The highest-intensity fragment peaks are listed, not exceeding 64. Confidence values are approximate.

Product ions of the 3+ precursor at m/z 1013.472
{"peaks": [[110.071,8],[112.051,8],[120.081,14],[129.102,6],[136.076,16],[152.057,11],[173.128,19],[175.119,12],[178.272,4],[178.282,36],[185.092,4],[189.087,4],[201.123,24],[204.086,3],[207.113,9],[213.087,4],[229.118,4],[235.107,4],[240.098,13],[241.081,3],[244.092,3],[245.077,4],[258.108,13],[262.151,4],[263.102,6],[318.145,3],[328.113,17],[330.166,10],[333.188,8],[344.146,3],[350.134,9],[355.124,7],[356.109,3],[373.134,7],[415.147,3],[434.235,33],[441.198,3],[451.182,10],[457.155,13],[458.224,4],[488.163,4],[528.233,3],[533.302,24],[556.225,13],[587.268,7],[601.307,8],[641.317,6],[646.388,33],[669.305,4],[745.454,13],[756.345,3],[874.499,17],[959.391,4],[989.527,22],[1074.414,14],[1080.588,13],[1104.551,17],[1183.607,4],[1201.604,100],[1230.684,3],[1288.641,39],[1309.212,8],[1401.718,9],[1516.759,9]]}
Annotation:
175.12 → y1 +R
262.15 → y2 +S
333.19 → y3 +A
434.24 → y4 +T
533.30 → y5 +V
646.39 → y6 +L
745.45 → y7 +V
874.50 → y8 +E
989.53 → y9 +D
1104.55 → y10 +D
1201.60 → y11 +P
601.31 → y11 2+
1288.64 → y12 +S
1401.72 → y13 +L
1516.76 → y14 +D
201.12 → b2 +SL
330.17 → b3 +E
458.22 → b4 +Q
587.27 → b5 +E
959.39 → b8 +DQE
1074.41 → b9 +D
441.20 → b4-NH3
173.13 → a2
185.09 → int(SP)
189.09 → int(TS)
207.11 → int(SF-CO)
213.09 → int(PD)
229.12 → int(DI)
235.11 → int(SF)
240.10 → int(EQ-H2O)
244.09 → int(DQ)
245.08 → int(ED)
258.11 → int(EQ)
263.10 → int(FD)
328.11 → int(PDD)
344.15 → int(DEV)
350.13 → int(SFD)
355.12 → int(QED-H2O)
373.13 → int(QED)
415.15 → int(SPDD)
451.18 → int(TSFD)
457.16 → int(PDDE)
488.16 → int(DQED)
556.23 → int(PDDEV)
669.31 → int(PDDEVL)
120.08 → imm F
Match: SLEQEDQEDITSFDLSPDDEVLVTASR - 99%
Explained intensity: 81% | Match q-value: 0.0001 | Protein: Transducin beta-like protein 3 (Tbl3, Q8C4J7) | Location: 60-86 | Organism: Mus musculus | Observed mass: 3037.394 Da | Residues the ladder does not order: S1-L2, D6-E8, I10-F13

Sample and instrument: The sample was obtained from Mus musculus. Enzyme used for proteolysis: trypsin. The fragmentation method was HCD, and the measurements were made on LTQ Orbitrap.